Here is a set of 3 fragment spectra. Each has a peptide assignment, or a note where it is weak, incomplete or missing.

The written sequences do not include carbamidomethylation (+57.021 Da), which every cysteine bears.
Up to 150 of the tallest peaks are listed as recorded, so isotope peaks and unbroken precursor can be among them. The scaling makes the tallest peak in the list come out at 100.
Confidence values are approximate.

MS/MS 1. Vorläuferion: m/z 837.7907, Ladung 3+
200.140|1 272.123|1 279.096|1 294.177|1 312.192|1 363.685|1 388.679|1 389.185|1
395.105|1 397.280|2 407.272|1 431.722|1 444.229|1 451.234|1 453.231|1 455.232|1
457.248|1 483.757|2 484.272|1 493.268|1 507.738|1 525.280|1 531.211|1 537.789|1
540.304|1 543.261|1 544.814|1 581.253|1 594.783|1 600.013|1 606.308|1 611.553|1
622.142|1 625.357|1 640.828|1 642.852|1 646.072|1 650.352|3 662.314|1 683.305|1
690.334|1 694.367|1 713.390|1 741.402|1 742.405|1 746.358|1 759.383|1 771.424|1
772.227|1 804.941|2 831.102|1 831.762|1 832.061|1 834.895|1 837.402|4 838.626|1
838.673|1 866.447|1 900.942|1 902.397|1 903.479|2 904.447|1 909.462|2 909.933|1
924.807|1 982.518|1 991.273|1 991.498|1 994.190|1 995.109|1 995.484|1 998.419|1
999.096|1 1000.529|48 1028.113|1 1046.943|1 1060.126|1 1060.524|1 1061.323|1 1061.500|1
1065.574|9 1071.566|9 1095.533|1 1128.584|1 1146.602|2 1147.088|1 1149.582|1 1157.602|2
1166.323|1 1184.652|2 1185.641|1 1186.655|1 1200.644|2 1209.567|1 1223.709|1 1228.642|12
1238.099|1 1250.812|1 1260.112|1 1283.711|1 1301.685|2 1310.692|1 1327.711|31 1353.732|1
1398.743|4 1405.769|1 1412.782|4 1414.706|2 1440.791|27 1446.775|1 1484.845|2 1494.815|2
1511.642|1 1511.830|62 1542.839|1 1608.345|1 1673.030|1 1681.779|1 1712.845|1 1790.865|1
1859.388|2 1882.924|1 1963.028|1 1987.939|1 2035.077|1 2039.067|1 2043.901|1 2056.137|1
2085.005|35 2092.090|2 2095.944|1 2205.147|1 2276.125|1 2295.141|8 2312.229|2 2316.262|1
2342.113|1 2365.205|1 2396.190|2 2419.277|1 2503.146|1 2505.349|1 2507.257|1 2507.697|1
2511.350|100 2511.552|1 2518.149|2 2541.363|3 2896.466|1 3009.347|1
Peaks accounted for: 272.123 y3-H2O, 606.308 y12-NH3++, 771.424 y15++, 982.518 y10-H2O, 1000.529 y10, 1071.566 b10, 1184.652 b11, 1228.642 y12, 1283.711 b12, 1327.711 y13, 1398.743 b13, 1440.791 y14, 1494.815 b14-NH3, 1511.830 b14, 2511.350 precursor
Best candidate: VFSPNVVNLTLVDLPGMTKVPVGD
Confidence: low, 60%
Next best: none of these, low, 40%
Observed mass: 2510.350 Da

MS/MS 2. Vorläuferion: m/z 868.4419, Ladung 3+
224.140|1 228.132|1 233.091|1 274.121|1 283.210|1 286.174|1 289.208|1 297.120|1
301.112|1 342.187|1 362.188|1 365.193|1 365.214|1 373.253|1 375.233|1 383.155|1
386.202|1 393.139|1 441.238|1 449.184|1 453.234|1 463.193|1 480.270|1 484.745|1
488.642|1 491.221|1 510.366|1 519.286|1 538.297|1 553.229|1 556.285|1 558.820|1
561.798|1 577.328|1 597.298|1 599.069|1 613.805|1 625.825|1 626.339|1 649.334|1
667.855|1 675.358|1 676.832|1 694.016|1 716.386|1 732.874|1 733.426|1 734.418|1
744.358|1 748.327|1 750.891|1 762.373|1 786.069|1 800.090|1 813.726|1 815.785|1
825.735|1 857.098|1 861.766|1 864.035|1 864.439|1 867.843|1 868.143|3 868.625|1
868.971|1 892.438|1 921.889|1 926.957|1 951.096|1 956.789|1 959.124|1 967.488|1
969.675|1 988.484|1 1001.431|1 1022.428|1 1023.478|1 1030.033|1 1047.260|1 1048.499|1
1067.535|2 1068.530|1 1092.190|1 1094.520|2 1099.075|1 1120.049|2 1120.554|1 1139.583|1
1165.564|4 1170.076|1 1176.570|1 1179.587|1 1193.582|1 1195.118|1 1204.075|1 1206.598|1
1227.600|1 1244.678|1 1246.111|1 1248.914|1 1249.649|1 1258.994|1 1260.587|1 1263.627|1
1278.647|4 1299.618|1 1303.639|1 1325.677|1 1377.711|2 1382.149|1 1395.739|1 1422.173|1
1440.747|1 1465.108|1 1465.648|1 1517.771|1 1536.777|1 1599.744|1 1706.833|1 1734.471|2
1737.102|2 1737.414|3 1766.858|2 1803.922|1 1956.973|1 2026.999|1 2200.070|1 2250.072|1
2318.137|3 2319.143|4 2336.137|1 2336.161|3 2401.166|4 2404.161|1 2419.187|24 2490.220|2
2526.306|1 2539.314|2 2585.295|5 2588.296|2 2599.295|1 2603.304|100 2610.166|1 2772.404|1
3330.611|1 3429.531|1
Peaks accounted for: 365.193 int LNH, 365.214 b4, 375.233 y3, 577.328 y5, 613.805 y12++, 716.386 y7-NH3, 732.874 b14++, 733.426 y7, 892.438 b17++, 926.957 b18-H2O++, 967.488 y9, 1120.049 y21++, 1120.554 y21++ M+1, 1139.583 y11, 1165.564 b11, 1206.598 b24-NH3++, 1278.647 b12, 1325.677 y13, 1377.711 b13, 1517.771 b15-H2O, 1766.858 b17-NH3, 1956.973 y19-H2O, 2026.999 b20, 2318.137 y22-H2O, 2319.143 y22-H2O M+1, 2336.161 y22, 2401.166 y23-H2O, 2419.187 y23, 2490.220 y24, 2603.304 precursor
Best candidate: LAT(-h2o)PTYGDLNHLVSATM(ox)SGVTTSLR
Confidence: very low, 35%
Next best: none of these, moderate, 65%
Observed mass: 2602.304 Da

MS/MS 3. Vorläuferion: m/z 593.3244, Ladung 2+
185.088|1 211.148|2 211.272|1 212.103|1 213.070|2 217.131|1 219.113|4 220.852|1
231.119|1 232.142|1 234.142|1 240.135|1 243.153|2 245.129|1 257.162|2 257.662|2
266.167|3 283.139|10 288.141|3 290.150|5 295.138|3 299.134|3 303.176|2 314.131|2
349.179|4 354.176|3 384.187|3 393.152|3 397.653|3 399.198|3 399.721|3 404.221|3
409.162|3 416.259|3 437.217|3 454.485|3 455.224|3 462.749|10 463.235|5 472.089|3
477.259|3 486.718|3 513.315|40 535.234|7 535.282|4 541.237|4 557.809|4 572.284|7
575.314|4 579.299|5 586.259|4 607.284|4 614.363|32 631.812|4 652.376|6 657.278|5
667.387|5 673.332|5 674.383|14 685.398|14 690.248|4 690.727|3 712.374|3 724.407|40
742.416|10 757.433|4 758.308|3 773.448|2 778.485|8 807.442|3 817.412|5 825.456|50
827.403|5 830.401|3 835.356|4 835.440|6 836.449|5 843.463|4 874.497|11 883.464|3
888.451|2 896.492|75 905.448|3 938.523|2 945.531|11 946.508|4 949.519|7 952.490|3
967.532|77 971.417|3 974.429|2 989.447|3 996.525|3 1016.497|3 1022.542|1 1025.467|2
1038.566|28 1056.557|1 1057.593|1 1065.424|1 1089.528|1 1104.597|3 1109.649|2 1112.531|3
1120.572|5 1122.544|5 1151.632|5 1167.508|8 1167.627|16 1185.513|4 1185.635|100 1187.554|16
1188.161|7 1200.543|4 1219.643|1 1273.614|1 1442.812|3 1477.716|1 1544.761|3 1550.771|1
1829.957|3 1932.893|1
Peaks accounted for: 212.103 int AT(-h2o)G, 219.113 b2, 232.142 y2, 283.139 int AAT(-h2o)G, 290.150 b3, 303.176 y3, 404.221 y9-H2O++, 416.259 y4, 513.315 y5, 572.284 b7, 614.363 y6, 667.387 y7-H2O, 673.332 b8, 685.398 y7, 724.407 y8-H2O, 742.416 y8, 807.442 y9-H2O, 825.456 y9, 883.464 b10, 896.492 y10, 949.519 y11-H2O, 967.532 y11, 1038.566 y12, 1185.635 precursor
Best candidate: FAAAT(-h2o)GATPIAGR
Confidence: low, 55%
Next best: none of these, low, 45%
Observed mass: 1184.634 Da

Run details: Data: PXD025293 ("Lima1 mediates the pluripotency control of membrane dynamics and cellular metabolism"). Taxon: Mus musculus. Enzymatic digestion was performed using trypsin. Which instrument? timsTOF Pro. Fragments with a clear isotope pattern were recalculated as singly charged ions.